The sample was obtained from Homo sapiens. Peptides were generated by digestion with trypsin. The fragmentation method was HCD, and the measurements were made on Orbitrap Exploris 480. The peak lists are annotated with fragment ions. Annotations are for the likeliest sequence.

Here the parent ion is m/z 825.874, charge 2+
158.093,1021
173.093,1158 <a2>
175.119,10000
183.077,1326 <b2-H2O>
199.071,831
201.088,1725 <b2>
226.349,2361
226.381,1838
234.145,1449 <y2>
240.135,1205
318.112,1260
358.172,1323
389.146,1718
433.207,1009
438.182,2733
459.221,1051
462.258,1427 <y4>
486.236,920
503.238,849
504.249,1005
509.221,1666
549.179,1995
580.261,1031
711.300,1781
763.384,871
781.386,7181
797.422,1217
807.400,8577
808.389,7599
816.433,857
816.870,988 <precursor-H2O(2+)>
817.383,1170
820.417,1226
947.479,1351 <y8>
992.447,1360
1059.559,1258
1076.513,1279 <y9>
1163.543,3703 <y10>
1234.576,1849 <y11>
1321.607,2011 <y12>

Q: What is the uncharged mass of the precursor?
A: 1649.733 Da [(m/z − 1.00728) × 2].

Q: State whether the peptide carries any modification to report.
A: No, there is none to report.

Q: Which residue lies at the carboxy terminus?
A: It is lysine (K).

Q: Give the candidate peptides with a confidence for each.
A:
1. EAESASENEEIDISK [0.99]